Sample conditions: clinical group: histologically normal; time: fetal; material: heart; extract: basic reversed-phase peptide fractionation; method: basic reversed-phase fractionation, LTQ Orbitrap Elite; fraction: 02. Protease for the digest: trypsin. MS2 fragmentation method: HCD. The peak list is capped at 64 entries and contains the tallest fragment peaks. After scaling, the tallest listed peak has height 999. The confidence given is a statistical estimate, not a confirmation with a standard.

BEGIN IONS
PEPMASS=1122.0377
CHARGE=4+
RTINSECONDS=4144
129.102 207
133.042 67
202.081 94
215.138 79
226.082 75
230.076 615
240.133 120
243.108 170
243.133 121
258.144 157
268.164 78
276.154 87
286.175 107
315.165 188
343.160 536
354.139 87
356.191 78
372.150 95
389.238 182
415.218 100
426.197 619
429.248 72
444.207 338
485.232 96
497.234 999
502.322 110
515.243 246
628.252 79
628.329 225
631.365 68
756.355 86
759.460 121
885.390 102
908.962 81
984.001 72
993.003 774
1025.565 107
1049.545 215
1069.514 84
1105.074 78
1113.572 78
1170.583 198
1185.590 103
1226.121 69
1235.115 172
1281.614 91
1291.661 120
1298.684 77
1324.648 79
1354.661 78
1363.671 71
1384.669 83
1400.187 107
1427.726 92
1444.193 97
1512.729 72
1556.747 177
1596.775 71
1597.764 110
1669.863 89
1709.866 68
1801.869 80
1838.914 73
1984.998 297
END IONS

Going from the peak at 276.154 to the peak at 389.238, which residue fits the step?
Peak-to-peak difference 113.084; matches leucine or isoleucine (L/I), residue mass 113.084.

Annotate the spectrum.
mz,ion
129.102,y1-H2O
133.042,C(cam) immonium
202.081,a2
215.138,LT internal
230.076,b2
243.108,NQ internal
243.133,IE internal
258.144,y2-H2O
268.164,ALT-H2O internal
276.154,y2
286.175,ALT internal
315.165,a3
343.160,b3
354.139,ENQ-H2O internal
356.191,NQL internal
372.150,ENQ internal
389.238,y3
415.218,TAIE internal
426.197,b4-H2O
429.248,LPAF internal
444.207,b4
485.232,LENQ internal
497.234,b5-H2O
502.322,y4
515.243,b5
628.252,PTGDEQ internal
628.329,b6
631.365,y5
759.460,y6
908.962,y14++
984.001,y16-H2O++
993.003,y16++
1025.565,y8
1049.545,y17++
1105.074,y18-NH3++
1113.572,y18++
1170.583,y19++
1185.590,y9
1226.121,y20-H2O++
1235.115,y20++
1291.661,y21++
1298.684,y10
1384.669,b13
1400.187,y23++
1427.726,y11
1512.729,b14
1556.747,y12
1984.998,y16

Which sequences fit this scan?
* [+43.0058]-DALTAIEKPTGDEQSSGC[+57.0215]LENQLPAFLEELC[+57.0215]HEKEILEK, 0.99

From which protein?
Alpha-fetoprotein (AFP, P02771), residues 69 to 107.

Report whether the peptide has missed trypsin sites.
The peptide has 1, after K34.